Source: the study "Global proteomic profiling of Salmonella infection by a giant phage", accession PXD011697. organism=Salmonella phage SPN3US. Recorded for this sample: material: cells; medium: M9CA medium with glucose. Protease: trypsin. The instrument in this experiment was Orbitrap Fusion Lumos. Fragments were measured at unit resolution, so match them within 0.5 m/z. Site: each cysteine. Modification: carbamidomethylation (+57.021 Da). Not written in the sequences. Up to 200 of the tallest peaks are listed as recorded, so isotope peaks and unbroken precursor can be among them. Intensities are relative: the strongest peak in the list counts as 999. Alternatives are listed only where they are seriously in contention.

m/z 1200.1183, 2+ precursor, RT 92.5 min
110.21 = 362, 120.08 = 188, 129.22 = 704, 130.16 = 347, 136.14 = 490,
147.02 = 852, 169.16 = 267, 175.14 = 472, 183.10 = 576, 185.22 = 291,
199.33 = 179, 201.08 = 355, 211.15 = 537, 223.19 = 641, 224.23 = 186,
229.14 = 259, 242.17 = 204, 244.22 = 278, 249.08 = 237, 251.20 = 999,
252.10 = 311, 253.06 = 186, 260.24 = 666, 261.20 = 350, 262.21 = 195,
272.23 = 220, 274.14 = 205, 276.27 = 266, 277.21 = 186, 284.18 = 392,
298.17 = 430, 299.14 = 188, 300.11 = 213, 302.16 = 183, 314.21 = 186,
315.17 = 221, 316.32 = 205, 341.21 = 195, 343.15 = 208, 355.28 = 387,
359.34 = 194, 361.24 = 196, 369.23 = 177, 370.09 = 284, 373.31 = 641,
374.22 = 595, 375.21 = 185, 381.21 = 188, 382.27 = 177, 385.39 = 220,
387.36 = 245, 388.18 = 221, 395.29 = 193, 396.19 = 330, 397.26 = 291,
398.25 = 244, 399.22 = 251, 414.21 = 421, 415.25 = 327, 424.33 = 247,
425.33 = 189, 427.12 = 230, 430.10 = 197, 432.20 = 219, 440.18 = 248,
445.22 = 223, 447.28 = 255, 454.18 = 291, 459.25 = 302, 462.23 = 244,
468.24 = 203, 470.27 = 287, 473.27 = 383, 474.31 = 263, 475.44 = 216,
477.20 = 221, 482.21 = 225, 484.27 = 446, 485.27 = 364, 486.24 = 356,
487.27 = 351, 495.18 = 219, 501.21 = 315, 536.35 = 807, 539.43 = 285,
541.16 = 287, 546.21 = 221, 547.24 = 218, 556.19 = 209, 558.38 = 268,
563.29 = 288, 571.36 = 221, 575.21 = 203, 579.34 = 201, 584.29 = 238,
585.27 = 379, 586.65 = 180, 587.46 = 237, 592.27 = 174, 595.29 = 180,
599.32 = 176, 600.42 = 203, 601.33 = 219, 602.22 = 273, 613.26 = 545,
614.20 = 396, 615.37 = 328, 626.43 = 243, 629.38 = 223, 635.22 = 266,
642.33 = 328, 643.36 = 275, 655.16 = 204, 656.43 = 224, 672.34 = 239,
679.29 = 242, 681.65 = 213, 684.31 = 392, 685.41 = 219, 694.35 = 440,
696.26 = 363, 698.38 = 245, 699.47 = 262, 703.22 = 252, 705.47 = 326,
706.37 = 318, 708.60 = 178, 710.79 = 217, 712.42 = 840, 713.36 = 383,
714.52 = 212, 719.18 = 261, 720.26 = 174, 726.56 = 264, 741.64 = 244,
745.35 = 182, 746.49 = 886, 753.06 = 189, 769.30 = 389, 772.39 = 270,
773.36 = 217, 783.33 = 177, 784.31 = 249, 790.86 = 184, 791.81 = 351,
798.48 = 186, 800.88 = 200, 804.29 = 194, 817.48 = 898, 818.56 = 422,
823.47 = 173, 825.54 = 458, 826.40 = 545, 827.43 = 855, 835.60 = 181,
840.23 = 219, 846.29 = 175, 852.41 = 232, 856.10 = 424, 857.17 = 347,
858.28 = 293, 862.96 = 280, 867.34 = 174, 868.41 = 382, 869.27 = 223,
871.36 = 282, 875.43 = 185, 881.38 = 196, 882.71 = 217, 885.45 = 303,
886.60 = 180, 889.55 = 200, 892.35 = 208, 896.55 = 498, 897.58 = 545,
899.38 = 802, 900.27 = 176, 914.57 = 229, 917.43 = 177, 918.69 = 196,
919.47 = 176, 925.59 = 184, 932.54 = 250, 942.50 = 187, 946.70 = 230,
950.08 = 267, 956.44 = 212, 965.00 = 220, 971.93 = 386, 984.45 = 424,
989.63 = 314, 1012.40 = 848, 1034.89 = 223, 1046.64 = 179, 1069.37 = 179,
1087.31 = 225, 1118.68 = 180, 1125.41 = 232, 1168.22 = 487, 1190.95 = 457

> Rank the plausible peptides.
DNTGLTCHLGVLEGDAPIYLLK
Reliability: near certain, 99%

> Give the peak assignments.
110.21 -> imm H, 136.14 -> imm Y, 147.02 -> y1, 242.17 -> y2-H2O, 260.24 -> y2, 355.28 -> y3-H2O, 373.31 -> y3, 388.18 -> b4, 501.21 -> b5, 536.35 -> y4, 584.29 -> b6-H2O, 602.22 -> b6, 694.35 -> y13^2, 745.35 -> b7-NH3, 746.49 -> y6, 817.48 -> y7, 818.56 -> y7+i, 871.36 -> a8, 881.38 -> b8-H2O, 899.38 -> b8, 900.27 -> b8+i, 914.57 -> y8-H2O, 932.54 -> y8, 989.63 -> y9, 1012.40 -> b9, 1118.68 -> y10, 1190.95 -> p-H2O^2

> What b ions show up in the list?
b4, b5, b6, b8 and b9.

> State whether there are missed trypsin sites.
Count: 0.

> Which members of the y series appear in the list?
y1, y2, y3, y4, y6, y7, y8, y9, y10 and y13.